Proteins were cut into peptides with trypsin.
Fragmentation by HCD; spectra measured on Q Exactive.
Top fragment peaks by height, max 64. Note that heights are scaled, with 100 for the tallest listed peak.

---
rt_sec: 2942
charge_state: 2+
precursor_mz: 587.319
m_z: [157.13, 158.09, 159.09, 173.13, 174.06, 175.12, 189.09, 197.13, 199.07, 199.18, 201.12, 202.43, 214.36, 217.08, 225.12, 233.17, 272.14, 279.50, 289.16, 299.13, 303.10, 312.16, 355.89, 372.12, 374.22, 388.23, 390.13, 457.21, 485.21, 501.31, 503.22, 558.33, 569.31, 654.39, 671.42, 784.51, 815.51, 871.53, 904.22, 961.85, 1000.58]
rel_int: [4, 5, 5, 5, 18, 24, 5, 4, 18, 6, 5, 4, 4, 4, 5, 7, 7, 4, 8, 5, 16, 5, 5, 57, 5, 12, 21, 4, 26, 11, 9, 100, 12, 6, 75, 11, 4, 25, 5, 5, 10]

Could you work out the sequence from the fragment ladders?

The precursor's neutral mass is 1172.623 Da, given m/z 587.319 and charge 2+.

y ladder (C-terminus first), start = water + proton (19.018):
y1 175.12: +156.10 = R
y2 289.16: +114.04 = N
y3 388.23: +99.07 = V
y4 501.31: +113.08 = L/I
y5 558.33: +57.02 = G
y6 671.42: +113.09 = L/I
y7 784.51: +113.09 = L/I
y8 871.53: +87.02 = S
y9 1000.58: +129.05 = E
Interval from the last y ion to the full peptide (MH+): 173.05 = M with the terminal +42.01

From the N-terminus, the b series, with one proton (1.007) as its origin:
b1 174.06: +173.05 = M with the terminal +42.01
b2 303.10: +129.04 = E
b3 390.13: +87.03 = S
b4 503.22: +113.09 = L/I

Record: peptide [Acetyl]-MESLIGLVNR, matched; mass 1172.622 Da, calculated. The masses do not tell L from I, so that choice is not read from the ladders.

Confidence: high
Peak labels: 158.09 is y1-NH3, 173.13 is int. SL-CO, 174.06 is b1, 175.12 is y1, 189.09 is int. ES-CO, 199.07 is int. ES-H2O, 201.12 is int. SL, 217.08 is int. ES, 272.14 is y2-NH3, 289.16 is y2, 303.10 is b2, 372.12 is b3-H2O, 388.23 is y3, 390.13 is b3, 485.21 is b4-H2O, 501.31 is y4, 503.22 is b4, 558.33 is y5, 654.39 is y6-NH3, 671.42 is y6, 784.51 is y7, 871.53 is y8, 1000.58 is y9